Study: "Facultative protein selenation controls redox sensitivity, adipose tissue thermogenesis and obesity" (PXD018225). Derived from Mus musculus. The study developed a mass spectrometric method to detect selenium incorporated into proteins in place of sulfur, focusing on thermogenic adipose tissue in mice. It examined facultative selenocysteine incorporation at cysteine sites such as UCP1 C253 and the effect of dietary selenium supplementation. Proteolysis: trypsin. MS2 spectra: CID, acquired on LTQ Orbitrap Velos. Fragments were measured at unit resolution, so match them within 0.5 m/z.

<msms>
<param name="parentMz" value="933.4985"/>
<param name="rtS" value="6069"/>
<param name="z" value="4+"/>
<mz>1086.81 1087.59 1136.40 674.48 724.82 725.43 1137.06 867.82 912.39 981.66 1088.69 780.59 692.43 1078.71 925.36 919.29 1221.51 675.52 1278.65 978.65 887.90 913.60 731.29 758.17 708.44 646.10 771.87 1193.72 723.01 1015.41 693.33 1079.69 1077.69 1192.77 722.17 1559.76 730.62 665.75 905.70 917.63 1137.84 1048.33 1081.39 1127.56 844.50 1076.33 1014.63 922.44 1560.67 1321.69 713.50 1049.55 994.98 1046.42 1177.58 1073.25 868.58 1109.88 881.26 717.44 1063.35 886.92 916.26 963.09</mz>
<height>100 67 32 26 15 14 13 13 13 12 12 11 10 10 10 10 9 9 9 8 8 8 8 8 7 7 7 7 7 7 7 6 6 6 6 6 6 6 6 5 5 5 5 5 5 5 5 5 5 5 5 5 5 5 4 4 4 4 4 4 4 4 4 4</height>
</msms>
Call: [TMT6plex]-YAS[Formyl]IC[Nethylmaleimide]QQNGIVPIVEPEILPDGDHDLK[TMT6plex]R
Reliability: 35%
Close rivals: another sequence or form (65%)
Precursor neutral mass: 3729.965 Da
Peak annotations:
- 674.48: b9^2 or b4-18
- 692.43: b4
- 724.82: y17^3
- 780.59: b11^2
- 867.82: y13^2
- 981.66: y15^2
- 1086.81: y17^2
- 1136.40: y18^2
- 1192.77: y19^2
- 1221.51: y20^2
- 1278.65: y21^2
- 1559.76: b11
- 1560.67: b11 M+1